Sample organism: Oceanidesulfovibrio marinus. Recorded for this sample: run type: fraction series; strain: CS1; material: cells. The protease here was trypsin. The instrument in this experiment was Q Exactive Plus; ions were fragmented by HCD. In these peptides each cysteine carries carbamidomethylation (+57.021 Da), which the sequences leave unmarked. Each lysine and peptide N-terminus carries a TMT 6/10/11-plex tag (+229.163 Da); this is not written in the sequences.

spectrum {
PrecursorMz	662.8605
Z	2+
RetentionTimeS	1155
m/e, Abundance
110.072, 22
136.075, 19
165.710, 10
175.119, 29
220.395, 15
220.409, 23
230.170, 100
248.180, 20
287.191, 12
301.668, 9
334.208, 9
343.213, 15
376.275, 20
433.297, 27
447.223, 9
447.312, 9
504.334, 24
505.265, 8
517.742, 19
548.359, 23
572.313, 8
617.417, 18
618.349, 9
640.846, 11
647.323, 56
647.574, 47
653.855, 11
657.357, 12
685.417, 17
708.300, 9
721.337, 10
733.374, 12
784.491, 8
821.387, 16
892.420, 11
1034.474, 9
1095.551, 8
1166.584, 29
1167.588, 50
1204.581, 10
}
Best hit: GCCTLAGK [0.99]
Modified residues: only the fixed ones
Chemical formula: C49[13C]8H99N13[15N]2O16S2
Precursor mass error: +1.5 ppm
Matched intensity: 33%
Bond coverage: 6 of 7
Source protein: Flavodoxin family protein (DQK91_20205, A0A6P1ZBE6)
Residues: 58-65
Species: Oceanidesulfovibrio marinus
Observed mass: 1323.706 Da
Order taken from the database: C3-T4
Identified fragments: 230.170 is intact tag, 287.191 is b1, 376.275 is y1, 433.297 is y2, 447.223 is b2, 504.334 is y3, 617.417 is y4, 653.855 is prec-H2O++, 708.300 is b4, 821.387 is b5, 892.420 is b6